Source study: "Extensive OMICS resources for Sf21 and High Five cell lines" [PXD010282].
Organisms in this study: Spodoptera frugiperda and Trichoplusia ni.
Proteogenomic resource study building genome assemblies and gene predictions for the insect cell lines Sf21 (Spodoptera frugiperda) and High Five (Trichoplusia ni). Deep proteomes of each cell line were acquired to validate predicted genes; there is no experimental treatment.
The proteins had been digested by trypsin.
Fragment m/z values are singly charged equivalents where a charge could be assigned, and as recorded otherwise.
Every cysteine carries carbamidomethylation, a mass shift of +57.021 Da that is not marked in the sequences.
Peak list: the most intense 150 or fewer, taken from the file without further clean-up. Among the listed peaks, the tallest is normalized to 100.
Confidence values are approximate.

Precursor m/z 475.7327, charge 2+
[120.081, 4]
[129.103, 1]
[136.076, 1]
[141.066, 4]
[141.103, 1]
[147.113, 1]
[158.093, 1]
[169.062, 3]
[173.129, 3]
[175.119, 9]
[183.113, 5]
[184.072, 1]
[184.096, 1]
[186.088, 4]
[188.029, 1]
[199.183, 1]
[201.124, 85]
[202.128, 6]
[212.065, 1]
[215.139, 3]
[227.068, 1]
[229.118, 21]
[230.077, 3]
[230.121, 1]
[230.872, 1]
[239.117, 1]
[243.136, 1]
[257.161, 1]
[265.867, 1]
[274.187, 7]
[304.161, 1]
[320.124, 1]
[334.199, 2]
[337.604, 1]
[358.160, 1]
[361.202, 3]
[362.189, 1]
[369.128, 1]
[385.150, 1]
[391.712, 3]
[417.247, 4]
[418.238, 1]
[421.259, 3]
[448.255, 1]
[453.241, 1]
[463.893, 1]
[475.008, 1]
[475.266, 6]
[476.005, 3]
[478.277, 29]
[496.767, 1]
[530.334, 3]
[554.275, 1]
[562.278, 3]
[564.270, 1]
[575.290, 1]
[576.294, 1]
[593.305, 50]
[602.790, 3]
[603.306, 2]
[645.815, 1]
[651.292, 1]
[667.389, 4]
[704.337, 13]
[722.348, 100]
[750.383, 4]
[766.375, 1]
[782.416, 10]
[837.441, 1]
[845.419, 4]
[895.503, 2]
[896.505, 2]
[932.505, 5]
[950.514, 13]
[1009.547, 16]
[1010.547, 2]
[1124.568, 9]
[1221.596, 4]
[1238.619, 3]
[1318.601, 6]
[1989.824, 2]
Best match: DLEDGFVR (0.99)
PTMs: none
Molecular formula: C41H63N11O15
Calculated monoisotopic mass: 949.4505 Da
Precursor error: +0.4 ppm
Cleavages seen: 6 of 7
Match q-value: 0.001
Precursor neutral mass: 949.451 Da
Labelled peaks:
175.119: y1
274.187: y2
421.259: y3
478.277: y4
593.305: y5
722.348: y6
229.118: b2
358.160: b3
158.093: y1-NH3
257.161: y2-NH3
575.290: y5-H2O
704.337: y6-H2O
201.124: a2
215.139: internal LE-CO
243.136: internal LE
320.124: internal DGF
120.081: imm(F)
202.128: a2 isotope
230.121: b2 isotope